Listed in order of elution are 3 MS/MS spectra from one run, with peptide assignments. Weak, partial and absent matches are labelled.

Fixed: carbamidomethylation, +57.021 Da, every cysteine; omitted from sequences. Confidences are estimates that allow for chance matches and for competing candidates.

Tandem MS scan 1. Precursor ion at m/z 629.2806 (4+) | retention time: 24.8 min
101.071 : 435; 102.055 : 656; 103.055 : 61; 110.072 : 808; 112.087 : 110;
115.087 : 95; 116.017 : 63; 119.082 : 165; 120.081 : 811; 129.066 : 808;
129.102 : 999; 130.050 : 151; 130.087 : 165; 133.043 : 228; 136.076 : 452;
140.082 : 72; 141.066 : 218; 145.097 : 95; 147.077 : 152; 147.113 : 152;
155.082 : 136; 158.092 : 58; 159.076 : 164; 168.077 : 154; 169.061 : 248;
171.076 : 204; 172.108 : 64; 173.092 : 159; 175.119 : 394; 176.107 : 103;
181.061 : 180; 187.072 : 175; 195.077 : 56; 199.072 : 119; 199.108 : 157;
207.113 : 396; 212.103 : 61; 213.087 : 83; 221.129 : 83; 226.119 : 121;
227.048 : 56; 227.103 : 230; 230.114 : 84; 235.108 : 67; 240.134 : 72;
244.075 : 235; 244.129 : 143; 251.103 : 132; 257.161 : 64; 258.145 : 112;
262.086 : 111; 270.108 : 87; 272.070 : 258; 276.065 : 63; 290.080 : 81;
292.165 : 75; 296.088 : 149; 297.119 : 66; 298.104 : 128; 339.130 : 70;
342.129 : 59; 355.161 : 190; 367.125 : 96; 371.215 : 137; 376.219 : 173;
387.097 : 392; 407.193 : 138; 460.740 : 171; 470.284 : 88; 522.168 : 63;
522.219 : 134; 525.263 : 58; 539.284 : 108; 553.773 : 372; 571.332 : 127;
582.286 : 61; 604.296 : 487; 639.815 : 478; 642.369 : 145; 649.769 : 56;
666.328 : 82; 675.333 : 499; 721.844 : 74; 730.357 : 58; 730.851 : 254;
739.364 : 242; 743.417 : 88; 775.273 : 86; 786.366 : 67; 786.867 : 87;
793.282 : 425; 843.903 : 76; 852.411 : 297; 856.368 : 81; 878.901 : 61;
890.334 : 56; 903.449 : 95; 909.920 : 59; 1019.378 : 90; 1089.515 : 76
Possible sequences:
- ECDYKDPEQAATGECTATVGRR (confidence 99%)
Modified residues: only the fixed ones
Molecular formula: C100H160N32O40S2
Precursor error: +0.9 ppm
Bond coverage: 12 of 21
Order taken from the database: E1-C2, D3-K5, P7-E8, C15-V19, G20-R21
Matched peaks:
175.119: y1+
130.087: y3+++
460.740: y8++
525.263: y9++
553.773: y10++
604.296: y11++
639.815: y12++
675.333: y13++
739.364: y14++
852.411: y16++
909.920: y17++
290.080: b2+
158.092: y1-NH3+
371.215: y3-NH3+
470.284: y4-NH3+
571.332: y5-NH3+
642.369: y6-NH3+
743.417: y7-NH3+
903.449: y8-NH3+
1089.515: y10-NH3+
666.328: y13-H2O++
730.357: y14-H2O++
730.851: y14-NH3++
843.903: y16-NH3++
272.070: b2-H2O+
387.097: b3-H2O+
793.282: b6-H2O+
890.334: b7-H2O+
1019.378: b8-H2O+
102.055: a1+
262.086: a2+
212.103: int(ATG-H2O)
226.119: int(AAT-H2O)
230.114: int(ATG)
240.134: int(TVG-H2O)
244.129: int(AAT)
258.145: int(TVG)
342.129: int(DPE)
355.161: int(PEQ)
407.193: int(DYK)
522.219: int(DYKD)
101.071: immonium Q
112.087: immonium R-NH3
133.043: immonium C(cam)
136.076: immonium Y

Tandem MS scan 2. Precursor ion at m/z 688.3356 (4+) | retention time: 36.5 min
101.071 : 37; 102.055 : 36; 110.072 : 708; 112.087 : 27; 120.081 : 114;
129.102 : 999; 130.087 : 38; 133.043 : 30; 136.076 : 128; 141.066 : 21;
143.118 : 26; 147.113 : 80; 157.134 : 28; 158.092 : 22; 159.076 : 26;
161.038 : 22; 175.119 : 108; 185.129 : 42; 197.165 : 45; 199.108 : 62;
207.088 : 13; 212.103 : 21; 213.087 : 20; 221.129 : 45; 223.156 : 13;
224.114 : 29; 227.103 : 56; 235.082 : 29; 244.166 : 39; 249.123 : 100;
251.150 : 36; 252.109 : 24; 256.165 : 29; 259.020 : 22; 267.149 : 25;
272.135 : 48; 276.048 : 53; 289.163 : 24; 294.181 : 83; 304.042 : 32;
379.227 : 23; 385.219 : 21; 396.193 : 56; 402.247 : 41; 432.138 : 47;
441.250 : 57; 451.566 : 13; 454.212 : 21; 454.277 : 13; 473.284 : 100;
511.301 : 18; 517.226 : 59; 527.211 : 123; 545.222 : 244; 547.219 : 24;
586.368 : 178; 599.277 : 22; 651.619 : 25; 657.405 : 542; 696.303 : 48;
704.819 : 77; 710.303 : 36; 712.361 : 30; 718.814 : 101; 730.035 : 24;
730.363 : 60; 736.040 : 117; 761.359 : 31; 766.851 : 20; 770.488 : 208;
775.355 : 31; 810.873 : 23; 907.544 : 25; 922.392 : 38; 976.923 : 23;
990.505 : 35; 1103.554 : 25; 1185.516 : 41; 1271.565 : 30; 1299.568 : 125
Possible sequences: unknown

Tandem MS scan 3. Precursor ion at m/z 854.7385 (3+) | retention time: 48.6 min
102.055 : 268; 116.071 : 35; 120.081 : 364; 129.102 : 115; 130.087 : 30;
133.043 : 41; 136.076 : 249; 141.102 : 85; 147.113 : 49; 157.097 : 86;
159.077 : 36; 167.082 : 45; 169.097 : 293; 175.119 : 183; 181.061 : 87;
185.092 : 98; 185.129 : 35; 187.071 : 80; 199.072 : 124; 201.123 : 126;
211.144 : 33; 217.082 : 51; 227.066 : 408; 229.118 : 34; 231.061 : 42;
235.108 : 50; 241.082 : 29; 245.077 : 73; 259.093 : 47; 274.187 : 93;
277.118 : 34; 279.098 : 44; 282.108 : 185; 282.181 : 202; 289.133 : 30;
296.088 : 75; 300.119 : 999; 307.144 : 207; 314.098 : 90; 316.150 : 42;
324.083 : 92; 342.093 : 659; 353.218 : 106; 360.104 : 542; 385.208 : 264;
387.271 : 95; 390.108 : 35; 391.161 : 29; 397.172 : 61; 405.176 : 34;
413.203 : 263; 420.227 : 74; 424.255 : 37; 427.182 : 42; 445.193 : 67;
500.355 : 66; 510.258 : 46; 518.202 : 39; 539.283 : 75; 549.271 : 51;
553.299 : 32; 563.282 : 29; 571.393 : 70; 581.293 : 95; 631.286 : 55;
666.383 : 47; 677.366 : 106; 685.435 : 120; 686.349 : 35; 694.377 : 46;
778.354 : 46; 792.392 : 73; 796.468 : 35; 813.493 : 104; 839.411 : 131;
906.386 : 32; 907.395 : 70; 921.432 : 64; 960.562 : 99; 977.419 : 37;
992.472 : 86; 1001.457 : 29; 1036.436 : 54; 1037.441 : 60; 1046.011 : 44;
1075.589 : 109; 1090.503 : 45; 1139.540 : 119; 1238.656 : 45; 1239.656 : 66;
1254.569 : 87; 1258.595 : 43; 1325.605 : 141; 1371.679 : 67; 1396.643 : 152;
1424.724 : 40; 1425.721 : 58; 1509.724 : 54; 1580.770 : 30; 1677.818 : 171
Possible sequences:
- EDDLPSDLPALAADFAEDKEICK (confidence 99%)
Modified residues: only the fixed ones
Molecular formula: C110H172N26O42S
Precursor error: +3.6 ppm
Bond coverage: 17 of 22
Order taken from the database: E1-D2, L4-L8
Matched peaks:
147.113: y1+
307.144: y2+
420.227: y3+
549.271: y4+
677.366: y5+
792.392: y6+
921.432: y7+
992.472: y8+
1139.540: y9+
1254.569: y10+
1325.605: y11+
1396.643: y12+
1509.724: y13+
1580.770: y14+
1677.818: y15+
839.411: y15++
245.077: b2+
360.104: b3+
129.102: y1-H2O+
130.087: y1-NH3+
289.133: y2-H2O+
227.066: b2-H2O+
342.093: b3-H2O+
102.055: a1+
217.082: a2+
282.108: int(PSD-H2O)
282.181: int(LPA)
300.119: int(PSD)
316.150: int(SDL)
353.218: int(PALA)
405.176: int(AADF)
413.203: int(DLPS)
424.255: int(PALAA)
510.258: int(PSDLP)
539.283: int(PALAAD)
581.293: int(PSDLPA)
120.081: immonium F
133.043: immonium C(cam)
Apparently also in the isolation window: KNCDLFEEVGEYDFQNALIVR/3 at m/z 853.75, with y1+ 175.119, y2+ 274.187, y3+ 387.271, y4+ 500.355, b4+ 518.202, y5+ 571.393, b5+ 631.286, y6+ 685.435, b6+ 778.354, y7+ 813.493, b7+ 907.395, y8+ 960.562, b8+ 1036.436, y9+ 1075.589, y10+ 1238.656, y12+ 1424.724

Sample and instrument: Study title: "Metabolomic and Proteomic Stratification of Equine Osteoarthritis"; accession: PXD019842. Sample source (organism): Equus caballus. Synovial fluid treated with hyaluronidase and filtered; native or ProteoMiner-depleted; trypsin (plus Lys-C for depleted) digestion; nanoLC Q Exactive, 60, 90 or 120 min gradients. Sample details: material: synovial fluid; extract: native (no depletion). The digestion used trypsin. Instrument = Q Exactive.